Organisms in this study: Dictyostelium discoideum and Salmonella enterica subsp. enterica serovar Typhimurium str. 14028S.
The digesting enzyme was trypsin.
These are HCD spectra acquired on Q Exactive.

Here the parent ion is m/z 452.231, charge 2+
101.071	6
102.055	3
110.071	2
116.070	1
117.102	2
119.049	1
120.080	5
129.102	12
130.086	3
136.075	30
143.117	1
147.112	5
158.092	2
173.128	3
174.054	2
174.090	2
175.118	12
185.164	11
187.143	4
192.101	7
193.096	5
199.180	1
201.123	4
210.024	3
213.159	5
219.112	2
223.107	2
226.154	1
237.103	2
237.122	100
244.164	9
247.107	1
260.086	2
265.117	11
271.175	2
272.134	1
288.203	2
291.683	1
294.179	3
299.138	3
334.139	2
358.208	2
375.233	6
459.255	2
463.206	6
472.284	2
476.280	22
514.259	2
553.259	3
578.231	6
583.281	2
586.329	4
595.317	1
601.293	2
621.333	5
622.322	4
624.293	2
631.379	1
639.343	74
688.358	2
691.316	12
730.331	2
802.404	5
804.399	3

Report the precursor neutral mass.
902.447 Da = 2 × (m/z − 1.00728).

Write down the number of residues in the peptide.
7 residues long.

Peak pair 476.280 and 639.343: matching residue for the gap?
The spacing of 163.063 matches tyrosine (Y), whose residue mass is 163.063.

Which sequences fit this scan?
TYYTSLR
Confidence: 0.99

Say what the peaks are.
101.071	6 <?>
102.055	3 <?>
110.071	2 <?>
116.070	1 <?>
117.102	2 <?>
119.049	1 <?>
120.080	5 <?>
129.102	12 <?>
130.086	3 <?>
136.075	30 <immonium Y>
143.117	1 <?>
147.112	5 <?>
158.092	2 <y1-17>
173.128	3 <SL-28 internal>
174.054	2 <?>
174.090	2 <?>
175.118	12 <y1>
185.164	11 <?>
187.143	4 <?>
192.101	7 <?>
193.096	5 <?>
199.180	1 <?>
201.123	4 <SL internal>
210.024	3 <?>
213.159	5 <?>
219.112	2 <?>
223.107	2 <?>
226.154	1 <?>
237.103	2 <?>
237.122	100 <a2>
244.164	9 <?>
247.107	1 <b2-18>
260.086	2 <?>
265.117	11 <b2>
271.175	2 <y2-17>
272.134	1 <?>
288.203	2 <y2>
291.683	1 <?>
294.179	3 <?>
299.138	3 <?>
334.139	2 <?>
358.208	2 <y3-17>
375.233	6 <y3>
459.255	2 <y4-17>
463.206	6 <?>
472.284	2 <?>
476.280	22 <y4>
514.259	2 <?>
553.259	3 <?>
578.231	6 <?>
583.281	2 <?>
586.329	4 <?>
595.317	1 <?>
601.293	2 <?>
621.333	5 <y5-18>
622.322	4 <y5-17>
624.293	2 <?>
631.379	1 <?>
639.343	74 <y5>
688.358	2 <?>
691.316	12 <?>
730.331	2 <?>
802.404	5 <y6>
804.399	3 <?>

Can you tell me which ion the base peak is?
mz=237.122; ion=a2; description=the first 2 residues (TY), charge 1+, minus CO

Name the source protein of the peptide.
4-hydroxyphenylpyruvate dioxygenase (hpd, Q76NV5, Dictyostelium discoideum), residues 280 to 286.

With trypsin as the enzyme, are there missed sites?
Missed sites: 0.